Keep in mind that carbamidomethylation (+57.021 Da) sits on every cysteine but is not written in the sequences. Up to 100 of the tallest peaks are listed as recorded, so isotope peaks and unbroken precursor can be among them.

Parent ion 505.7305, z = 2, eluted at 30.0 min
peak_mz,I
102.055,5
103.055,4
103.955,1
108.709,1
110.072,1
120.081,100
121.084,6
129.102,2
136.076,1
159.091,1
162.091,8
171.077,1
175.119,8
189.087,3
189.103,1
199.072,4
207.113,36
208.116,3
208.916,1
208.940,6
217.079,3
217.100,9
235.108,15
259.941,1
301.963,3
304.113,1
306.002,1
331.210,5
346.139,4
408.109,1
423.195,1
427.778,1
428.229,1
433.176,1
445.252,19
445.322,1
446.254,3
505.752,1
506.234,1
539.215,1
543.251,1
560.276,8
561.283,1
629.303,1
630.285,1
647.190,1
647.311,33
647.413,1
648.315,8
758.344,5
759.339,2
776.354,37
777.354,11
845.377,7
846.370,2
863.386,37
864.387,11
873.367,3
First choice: FSESDNGVR (99%)
Chemical formula: C41H63N13O17
Theoretical neutral mass: 1009.4465 Da
Intensity explained: 87%
Backbone bonds with an ion: 7 of 8
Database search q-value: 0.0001
Precursor neutral mass: 1009.446 Da
Fragment annotation: 175.119 = y1 +R | 331.210 = y3 +GV | 445.252 = y4 +N | 560.276 = y5 +D | 647.311 = y6 +S | 776.354 = y7 +E | 863.386 = y8 +S | 235.108 = b2 +FS | 428.229 = y4-NH3 | 543.251 = y5-NH3 | 629.303 = y6-H2O | 630.285 = y6-NH3 | 758.344 = y7-H2O | 845.377 = y8-H2O | 423.195 = y8-H2O(2+) | 217.100 = b2-H2O | 346.139 = b3-H2O | 433.176 = b4-H2O | 207.113 = a2 | 304.113 = SES internal | 102.055 = Imm-E | 120.081 = Imm-F | 121.084 = Imm-F iso1 | 208.116 = a2 iso1 | 446.254 = y4 iso1 | 561.283 = y5 iso1 | 648.315 = y6 iso1 | 777.354 = y7 iso1 | 864.387 = y8 iso1

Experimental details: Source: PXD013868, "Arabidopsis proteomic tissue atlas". Sample species: Arabidopsis thaliana. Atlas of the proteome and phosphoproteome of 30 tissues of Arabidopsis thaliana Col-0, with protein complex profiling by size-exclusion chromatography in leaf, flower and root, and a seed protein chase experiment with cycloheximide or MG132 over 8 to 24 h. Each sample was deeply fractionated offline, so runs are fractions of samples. Recorded for this sample: strain: Columbia-0; genotype: wild type. The protein sample was treated with trypsin for digestion. The spectra come from Q Exactive HF, and fragmentation was by HCD.